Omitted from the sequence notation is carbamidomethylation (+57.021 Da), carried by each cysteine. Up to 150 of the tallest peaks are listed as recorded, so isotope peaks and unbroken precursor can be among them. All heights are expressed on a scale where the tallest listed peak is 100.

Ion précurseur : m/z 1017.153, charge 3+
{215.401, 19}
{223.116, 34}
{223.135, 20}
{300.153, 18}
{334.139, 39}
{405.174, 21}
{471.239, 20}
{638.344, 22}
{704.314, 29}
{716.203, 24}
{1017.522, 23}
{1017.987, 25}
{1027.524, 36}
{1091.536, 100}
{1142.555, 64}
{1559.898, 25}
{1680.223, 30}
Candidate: FADALDAIPLNLAENAGM[Oxidation]DPIDTM[Oxidation]TELR, about even
Observed mass: 3048.437 Da
Identified fragments:
334.139  b(3)+
405.174  b(4)+
704.314  b(7)+
1091.536  y(9)+

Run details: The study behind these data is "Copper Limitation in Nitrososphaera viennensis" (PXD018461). Sample species: Nitrososphaera viennensis EN76. Recorded for this sample: strain: EN76; material: cells; treatment: copper limitation (TETA chelator); time: 13 days; extract: TRIzol protein extract. Proteins were cut into peptides with trypsin. The instrument was Q Exactive Plus. Fragments with a clear isotope pattern were recalculated as singly charged ions.